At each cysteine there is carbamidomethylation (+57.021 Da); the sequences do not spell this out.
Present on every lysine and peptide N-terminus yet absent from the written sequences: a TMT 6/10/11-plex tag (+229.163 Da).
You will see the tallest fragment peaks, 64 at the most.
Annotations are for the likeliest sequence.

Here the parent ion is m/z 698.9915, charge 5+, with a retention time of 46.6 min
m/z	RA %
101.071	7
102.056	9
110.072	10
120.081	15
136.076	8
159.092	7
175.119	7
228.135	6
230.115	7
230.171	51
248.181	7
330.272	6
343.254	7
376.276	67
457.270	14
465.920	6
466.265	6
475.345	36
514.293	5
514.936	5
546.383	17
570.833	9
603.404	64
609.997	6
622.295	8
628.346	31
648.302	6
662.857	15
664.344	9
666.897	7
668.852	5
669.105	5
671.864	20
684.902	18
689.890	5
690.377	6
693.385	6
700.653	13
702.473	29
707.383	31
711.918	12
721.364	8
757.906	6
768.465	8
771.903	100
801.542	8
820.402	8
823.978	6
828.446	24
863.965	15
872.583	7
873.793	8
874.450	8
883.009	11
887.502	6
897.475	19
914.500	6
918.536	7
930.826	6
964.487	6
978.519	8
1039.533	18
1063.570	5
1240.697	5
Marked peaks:
ion	m/z
y1 +K	376.276
y2 +V	475.345
y3 +A	546.383
y4 +G	603.404
y5 +V	702.473
y6 +V	801.542
y7 +A	872.583
y12^2	711.918
y13^2 +L	768.465
y15^2 +TQ	883.009
y16^2 +A	918.536
b6^2	457.270
b8^2 +GG	514.293
b9^2 +L	570.833
b10^2 +D	628.346
b11^2 +S	671.864
b12^2 +A	707.383
b13^2 +E	771.903
b14^2 +L	828.446
b15^2 +A	863.965
b17^2 +TQ	978.519
b19^2 +LG	1063.570
b23^3	873.793
b24^3 +A	897.475
y14-17^2	823.978
b11-18^2	662.857
int(GGL)	228.135
int(TQ)	230.115
Imm-Q	101.071
Imm-E	102.056
Imm-H	110.072
intact tag	230.171
Match: RLEVADGGLDSAELATQLGVEHQAVVGAVK - very strong, 99%
PTMs: only the fixed ones
Formula: C146[13C]8H258N40[15N]2O49
Theoretical neutral mass: 3489.9197 Da
Intensity explained: 73%

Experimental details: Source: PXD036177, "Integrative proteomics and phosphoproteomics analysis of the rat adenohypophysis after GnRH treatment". Sample from Rattus norvegicus. Sample details: material: adenohypophysis; multiplexed conditions: negative control and GnRH (gonadorelin) treated. The proteins underwent trypsin digestion. The fragmentation method was HCD, and the measurements were made on Q Exactive HF.